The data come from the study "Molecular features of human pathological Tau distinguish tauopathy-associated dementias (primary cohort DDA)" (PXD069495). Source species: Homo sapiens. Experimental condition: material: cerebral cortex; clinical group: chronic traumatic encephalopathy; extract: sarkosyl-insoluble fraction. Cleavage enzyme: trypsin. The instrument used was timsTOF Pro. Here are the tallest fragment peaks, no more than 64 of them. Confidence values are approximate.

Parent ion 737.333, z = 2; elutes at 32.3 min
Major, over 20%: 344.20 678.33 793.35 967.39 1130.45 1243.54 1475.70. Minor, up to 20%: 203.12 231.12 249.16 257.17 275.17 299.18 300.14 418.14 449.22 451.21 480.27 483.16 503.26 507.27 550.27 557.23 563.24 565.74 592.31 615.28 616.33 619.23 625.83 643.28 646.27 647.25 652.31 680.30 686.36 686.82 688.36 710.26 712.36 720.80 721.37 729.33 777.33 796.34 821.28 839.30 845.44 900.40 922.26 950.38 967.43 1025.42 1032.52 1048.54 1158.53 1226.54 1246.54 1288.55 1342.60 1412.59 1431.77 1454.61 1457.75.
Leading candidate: MVIYC[+71.0371]DQTC[+71.0371]QK, very high
Formula: C61H100N16O20S3; Cleavages seen: 9 of 10; Neutral mass: 1472.651 Da
Interpreted peaks: 203.12 -> a2 | 231.12 -> b2 | 275.17 -> y2 | 344.20 -> b3 | 418.14 -> int. C[+71.0371]DQ | 449.22 -> y3 | 507.27 -> b4 | 550.27 -> y4 | 557.23 -> y8-NH3²⁺ | 565.74 -> y8²⁺ | 678.33 -> y5 | 793.35 -> y6 | 796.34 -> b6 | 950.38 -> y7-NH3 | 967.39 -> y7 | 1130.45 -> y8 | 1226.54 -> y9-NH3 | 1243.54 -> y9 | 1342.60 -> y10